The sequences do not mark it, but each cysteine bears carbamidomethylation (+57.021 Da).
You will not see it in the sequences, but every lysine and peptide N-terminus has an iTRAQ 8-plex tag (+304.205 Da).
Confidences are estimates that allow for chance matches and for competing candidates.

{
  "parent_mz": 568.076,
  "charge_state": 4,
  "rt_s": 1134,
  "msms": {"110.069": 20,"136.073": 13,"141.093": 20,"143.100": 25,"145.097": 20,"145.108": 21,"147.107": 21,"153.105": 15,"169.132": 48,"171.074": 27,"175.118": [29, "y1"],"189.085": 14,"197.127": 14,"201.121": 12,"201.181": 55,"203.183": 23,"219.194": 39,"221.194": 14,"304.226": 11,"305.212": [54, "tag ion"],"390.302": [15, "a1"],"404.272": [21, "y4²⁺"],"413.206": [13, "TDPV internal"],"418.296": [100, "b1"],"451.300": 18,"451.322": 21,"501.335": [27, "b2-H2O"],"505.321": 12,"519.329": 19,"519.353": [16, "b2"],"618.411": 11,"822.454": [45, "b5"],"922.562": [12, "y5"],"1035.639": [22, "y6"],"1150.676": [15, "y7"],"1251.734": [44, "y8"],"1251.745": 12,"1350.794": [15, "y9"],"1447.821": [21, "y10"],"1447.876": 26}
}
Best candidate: ITSTDPVTDIDVTKR - confident
PTMs: only the fixed ones; Chemical formula: C84[13C]14H169N25[15N]2O33; Calculated mass: 2268.2786 Da; Matched intensity: 46%; Bonds covered: 10 of 14; Source protein: HP domain-containing protein (Ahy_A04g020442, A0A445DHP5); Neutral mass: 2268.275 Da; Order taken from the database: S3-D5, V12-K14

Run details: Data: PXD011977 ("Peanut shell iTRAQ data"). Species: Arachis hypogaea. Recorded for this sample: run type: fraction series; material: shell; extract: high-pH reversed-phase peptide fraction; itraq channels: mixed treatment conditions. Proteolysis: trypsin. MS/MS acquired on TripleTOF 5600.